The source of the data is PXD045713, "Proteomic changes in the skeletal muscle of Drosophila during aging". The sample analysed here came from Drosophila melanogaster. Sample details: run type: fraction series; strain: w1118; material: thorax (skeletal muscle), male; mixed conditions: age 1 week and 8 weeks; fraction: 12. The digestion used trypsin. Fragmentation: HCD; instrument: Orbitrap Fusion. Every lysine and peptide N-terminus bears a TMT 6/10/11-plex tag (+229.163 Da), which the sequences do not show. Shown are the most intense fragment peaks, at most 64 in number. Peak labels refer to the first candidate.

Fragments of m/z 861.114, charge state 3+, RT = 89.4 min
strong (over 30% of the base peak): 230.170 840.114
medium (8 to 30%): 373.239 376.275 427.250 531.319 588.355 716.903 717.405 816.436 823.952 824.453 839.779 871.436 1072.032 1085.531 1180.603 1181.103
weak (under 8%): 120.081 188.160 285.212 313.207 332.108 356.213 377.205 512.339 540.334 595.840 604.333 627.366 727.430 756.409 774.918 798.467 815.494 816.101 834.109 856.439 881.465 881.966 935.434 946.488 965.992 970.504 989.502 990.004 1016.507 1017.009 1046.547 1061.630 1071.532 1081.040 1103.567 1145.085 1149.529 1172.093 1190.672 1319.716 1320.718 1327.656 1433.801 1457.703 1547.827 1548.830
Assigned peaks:
y1	376.275
y3	588.355
y5	815.494
y7	1061.630
y7++	531.319
y8	1190.672
y8++	595.840
y9	1319.716
y10++	716.903
y11	1547.827
y12++	823.952
y13++	881.465
y15++	989.502
b1	377.205
b3	604.333
b6	935.434
b8	1149.529
y4-NH3	727.430
y5-NH3	798.467
b2-CH4SO	427.250
b3-CH4SO	540.334
b4-CH4SO	627.366
b5-CH4SO	756.409
b6-CH4SO	871.436
b7-CH4SO	970.504
b8-CH4SO	1085.531
b10-CH4SO	1327.656
precursor-CH4SO+++	839.779
int SED	332.108
immonium F	120.081
whole tag	230.170
y10++ isotope	717.405
y12++ isotope	824.453
y13++ isotope	881.966
y15++ isotope	990.004
y9 isotope	1320.718
y11 isotope	1548.830
ID: M[Oxidation]NLSEDVDLEEFVARPDK
Probability: 0.99
Lower-ranked matches: n/a
Cleavages seen: 12 of 17 | Neutral mass: 2580.320 Da | Order not shown by the fragments: N2-L3, S4-E5, F12-V13, A14-R15, P16-D17